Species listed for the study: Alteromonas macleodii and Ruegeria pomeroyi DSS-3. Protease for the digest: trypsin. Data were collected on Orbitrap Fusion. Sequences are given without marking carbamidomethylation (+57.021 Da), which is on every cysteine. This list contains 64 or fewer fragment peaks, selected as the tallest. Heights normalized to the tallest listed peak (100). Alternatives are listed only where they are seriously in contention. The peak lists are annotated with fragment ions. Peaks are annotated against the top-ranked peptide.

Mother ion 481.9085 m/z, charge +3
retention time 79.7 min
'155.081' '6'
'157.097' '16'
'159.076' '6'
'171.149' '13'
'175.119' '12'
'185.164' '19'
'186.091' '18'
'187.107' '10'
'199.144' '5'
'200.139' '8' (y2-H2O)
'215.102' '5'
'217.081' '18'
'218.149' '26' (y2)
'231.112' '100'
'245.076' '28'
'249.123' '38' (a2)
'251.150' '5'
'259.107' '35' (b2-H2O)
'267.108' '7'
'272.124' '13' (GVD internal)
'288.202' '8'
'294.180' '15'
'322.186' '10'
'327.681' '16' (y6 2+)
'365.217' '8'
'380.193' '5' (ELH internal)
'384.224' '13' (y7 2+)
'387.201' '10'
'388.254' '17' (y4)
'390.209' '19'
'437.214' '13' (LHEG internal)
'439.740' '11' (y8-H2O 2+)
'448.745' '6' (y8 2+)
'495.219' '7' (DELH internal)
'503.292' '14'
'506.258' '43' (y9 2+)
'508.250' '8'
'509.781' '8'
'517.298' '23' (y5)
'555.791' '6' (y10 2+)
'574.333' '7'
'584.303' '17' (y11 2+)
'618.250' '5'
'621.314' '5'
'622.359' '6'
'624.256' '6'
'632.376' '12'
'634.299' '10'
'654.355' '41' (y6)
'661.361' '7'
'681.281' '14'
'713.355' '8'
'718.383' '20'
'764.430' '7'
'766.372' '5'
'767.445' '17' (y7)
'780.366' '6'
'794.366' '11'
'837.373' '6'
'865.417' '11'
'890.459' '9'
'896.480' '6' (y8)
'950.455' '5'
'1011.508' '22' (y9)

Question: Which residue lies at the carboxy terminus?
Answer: Lysine [K].

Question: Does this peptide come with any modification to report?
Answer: No modification to report.

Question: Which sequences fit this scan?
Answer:
- EFGVDELHEGIAK: confident
Probable co-eluting peptide: VVGAASEIGSAISQR [z=3] - y1 at 175.119, b2 at 199.144, y3 at 390.209, y4 at 503.292, y5 at 574.333, y6 at 661.361, y7 at 718.383